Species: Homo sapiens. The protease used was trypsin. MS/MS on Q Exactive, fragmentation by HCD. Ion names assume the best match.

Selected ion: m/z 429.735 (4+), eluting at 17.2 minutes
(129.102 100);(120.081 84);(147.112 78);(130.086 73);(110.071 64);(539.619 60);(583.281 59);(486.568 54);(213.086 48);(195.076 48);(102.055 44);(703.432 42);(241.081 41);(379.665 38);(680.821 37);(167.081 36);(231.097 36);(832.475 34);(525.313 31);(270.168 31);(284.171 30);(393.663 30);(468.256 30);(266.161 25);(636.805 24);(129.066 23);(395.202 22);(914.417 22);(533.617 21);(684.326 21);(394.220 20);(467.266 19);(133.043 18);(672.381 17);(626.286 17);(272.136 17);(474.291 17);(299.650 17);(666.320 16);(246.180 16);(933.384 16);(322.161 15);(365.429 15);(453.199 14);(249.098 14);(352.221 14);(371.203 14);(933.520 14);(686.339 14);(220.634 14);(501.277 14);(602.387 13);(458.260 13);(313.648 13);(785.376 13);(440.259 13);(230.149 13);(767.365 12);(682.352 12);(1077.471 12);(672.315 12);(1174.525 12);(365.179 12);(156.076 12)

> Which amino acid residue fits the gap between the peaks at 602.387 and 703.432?
The residue matching the gap of 101.045 is threonine (T), residue mass 101.048.

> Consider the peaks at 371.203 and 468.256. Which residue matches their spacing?
The spacing of 97.053 matches proline (P), whose residue mass is 97.053.

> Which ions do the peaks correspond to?
129.102,y1-H2O
147.112,y1
130.086,y1-NH3
539.619,y14^3
102.055,imm E
703.432,y6
832.475,y7
468.256,b4
467.266,y8^2
474.291,y4
246.180,y2
352.221,y6^2
371.203,b3
933.520,y8
686.339,b12^2
501.277,y13^3
602.387,y5
458.260,y8-H2O^2
440.259,a4
682.352,b6

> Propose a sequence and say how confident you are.
VDRPVDTTETKEVVK (confidence 99%)

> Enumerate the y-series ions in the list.
y1, y2, y4, y5, y6, y7, y8, y13 and y14.